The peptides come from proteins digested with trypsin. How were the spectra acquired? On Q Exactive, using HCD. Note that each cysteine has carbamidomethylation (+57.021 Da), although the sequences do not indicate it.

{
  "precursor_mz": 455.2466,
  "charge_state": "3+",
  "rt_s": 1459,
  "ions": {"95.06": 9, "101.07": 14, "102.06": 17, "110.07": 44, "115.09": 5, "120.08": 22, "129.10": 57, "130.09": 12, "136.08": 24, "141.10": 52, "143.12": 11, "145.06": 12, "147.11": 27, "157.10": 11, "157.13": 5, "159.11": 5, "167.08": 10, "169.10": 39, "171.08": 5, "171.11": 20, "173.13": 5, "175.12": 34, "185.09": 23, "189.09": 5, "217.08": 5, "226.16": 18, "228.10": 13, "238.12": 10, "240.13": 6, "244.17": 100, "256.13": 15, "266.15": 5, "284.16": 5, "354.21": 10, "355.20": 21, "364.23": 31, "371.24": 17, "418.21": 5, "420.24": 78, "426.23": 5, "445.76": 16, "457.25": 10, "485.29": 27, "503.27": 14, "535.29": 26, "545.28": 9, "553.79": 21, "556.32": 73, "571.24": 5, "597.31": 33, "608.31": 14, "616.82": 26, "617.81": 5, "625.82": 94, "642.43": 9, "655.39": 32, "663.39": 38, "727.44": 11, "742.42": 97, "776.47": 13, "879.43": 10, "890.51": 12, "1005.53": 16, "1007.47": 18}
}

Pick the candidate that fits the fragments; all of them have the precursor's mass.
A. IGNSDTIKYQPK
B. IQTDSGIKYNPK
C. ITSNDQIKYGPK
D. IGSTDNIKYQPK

Choice D (IGSTDNIKYQPK). Number of matched b and y ions: 8 for A, 3 for B, 3 for C and 13 for D.

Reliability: near certain
Identified fragments: 101.07 is imm. Q | 129.10 is y1-H2O | 130.09 is y1-NH3 | 136.08 is imm. Y | 143.12 is a2 | 147.11 is y1 | 171.11 is b2 | 226.16 is y2-H2O | 240.13 is b3-H2O | 244.17 is y2 | 354.21 is y3-H2O | 355.20 is y3-NH3 | 445.76 is y7(2+) | 503.27 is y8(2+) | 535.29 is y4 | 545.28 is y9-NH3(2+) | 553.79 is y9(2+) | 571.24 is b6-NH3 | 597.31 is y10(2+) | 616.82 is y11-H2O(2+) | 625.82 is y11(2+) | 663.39 is y5 | 776.47 is y6 | 890.51 is y7 | 1005.53 is y8